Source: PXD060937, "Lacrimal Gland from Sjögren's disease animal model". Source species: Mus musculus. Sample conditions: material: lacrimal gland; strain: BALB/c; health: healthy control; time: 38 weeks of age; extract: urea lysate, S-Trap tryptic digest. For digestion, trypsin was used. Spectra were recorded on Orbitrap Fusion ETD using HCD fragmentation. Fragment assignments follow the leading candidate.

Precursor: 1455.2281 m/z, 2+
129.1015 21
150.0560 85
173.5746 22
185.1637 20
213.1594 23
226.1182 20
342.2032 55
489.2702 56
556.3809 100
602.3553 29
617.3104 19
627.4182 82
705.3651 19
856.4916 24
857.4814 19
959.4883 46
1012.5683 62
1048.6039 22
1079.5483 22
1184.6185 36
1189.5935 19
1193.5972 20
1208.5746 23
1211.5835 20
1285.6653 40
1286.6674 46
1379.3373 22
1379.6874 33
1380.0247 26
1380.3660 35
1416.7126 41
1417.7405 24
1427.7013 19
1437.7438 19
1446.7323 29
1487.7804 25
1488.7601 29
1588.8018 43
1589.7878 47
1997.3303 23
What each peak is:
556.3809  y5
627.4182  y6
1012.5683  y10
489.2702  b4
342.2032  b3
1286.6674  y13 isotope
1588.8018  y16
1416.7126  y14
1285.6653  y13
1184.6185  y12
602.3553  b5
1446.7323  parent-NH3++
1487.7804  y15
856.4916  y8
1208.5746  b10
213.1594  b2
1079.5483  b9
129.1015  y1-H2O
185.1637  a2
Top hit: IVEFLQSFDEITAMTGDGVNDAPALKK [99%]
Modifications: none
Precursor mass error: -3.8 ppm
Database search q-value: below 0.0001
Taxon: Mus musculus